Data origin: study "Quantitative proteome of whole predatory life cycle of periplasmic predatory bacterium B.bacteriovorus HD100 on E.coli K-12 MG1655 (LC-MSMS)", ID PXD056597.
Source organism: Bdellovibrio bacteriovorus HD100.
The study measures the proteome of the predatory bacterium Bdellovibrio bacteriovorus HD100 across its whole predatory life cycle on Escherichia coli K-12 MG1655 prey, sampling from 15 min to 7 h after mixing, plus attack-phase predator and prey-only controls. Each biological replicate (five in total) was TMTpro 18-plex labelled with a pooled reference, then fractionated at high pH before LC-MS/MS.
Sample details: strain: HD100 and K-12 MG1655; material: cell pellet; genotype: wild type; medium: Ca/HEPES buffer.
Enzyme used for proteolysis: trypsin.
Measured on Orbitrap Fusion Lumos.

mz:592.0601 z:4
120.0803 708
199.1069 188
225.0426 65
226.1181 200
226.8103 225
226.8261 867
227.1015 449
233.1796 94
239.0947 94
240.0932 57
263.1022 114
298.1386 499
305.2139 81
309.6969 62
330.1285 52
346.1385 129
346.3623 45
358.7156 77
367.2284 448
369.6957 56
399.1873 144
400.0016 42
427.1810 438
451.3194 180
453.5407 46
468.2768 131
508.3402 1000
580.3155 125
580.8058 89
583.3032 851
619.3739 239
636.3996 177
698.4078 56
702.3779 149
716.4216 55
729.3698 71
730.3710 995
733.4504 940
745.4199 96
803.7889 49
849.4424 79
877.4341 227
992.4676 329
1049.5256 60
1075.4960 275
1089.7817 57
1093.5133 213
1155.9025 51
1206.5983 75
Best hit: (tmtpro)-YDFFDTLPEAEPQGK(tmtpro)
Estimated confidence: very high
Chemical formula: C97[13C]14H163N19[15N]4O33
Theoretical neutral mass: 2364.2135 Da
Error: -0.9 ppm
Explained intensity: 79%
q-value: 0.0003
Protein match: Glycosyltransferase RgtA/B/C/D-like domain-containing protein (Bd3831, Q6MGU0)
Taxon: Bdellovibrio bacteriovorus
Measured neutral mass: 2364.211 Da
Peak identities:
120.0803 708 imm F
199.1069 188 int PE-CO
225.0426 65 ?
226.1181 200 int PQ
226.8103 225 ?
226.8261 867 ?
227.1015 449 int PE
233.1796 94 ?
239.0947 94 ?
240.0932 57 ?
263.1022 114 int DF
298.1386 499 int PEA
305.2139 81 whole tag
309.6969 62 ?
330.1285 52 int EAE
346.1385 129 ?
346.3623 45 ?
358.7156 77 y4-NH3²⁺
367.2284 448 y4²⁺
369.6957 56 ?
399.1873 144 ?
400.0016 42 ?
427.1810 438 int PEAE
451.3194 180 y1
453.5407 46 ?
468.2768 131 b1
508.3402 1000 y2
580.3155 125 y8²⁺
580.8058 89 ?
583.3032 851 b2
619.3739 239 y3-NH3
636.3996 177 y3
698.4078 56 ?
702.3779 149 a3
716.4216 55 y4-NH3
729.3698 71 ?
730.3710 995 b3
733.4504 940 y4
745.4199 96 ?
803.7889 49 ?
849.4424 79 a4
877.4341 227 b4
992.4676 329 b5
1049.5256 60 ?
1075.4960 275 b6-H2O
1089.7817 57 ?
1093.5133 213 b6
1155.9025 51 ?
1206.5983 75 b7